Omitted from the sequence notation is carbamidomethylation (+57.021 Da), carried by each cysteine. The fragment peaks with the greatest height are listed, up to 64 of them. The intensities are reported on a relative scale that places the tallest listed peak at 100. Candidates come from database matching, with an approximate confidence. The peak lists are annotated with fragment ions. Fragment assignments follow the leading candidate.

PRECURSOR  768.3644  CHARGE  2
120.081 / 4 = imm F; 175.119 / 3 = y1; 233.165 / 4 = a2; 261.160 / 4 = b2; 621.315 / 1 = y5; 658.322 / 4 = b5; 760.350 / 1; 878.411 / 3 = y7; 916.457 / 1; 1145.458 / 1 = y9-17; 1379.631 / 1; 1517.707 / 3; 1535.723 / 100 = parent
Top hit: IFLFDQENFQGR with a sodium ion in place of a proton (+21.982 Da); the site is not settled, low
Observed mass: 1534.714 Da

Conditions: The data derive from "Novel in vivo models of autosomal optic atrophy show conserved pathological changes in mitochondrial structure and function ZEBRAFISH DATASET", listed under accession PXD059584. The sample was taken from Danio rerio. The sample: material: larval heads. Peptides were generated by digestion with trypsin. Analysis was carried out on Q Exactive. Where isotope peaks gave a fragment's charge, it was converted to its singly charged m/z.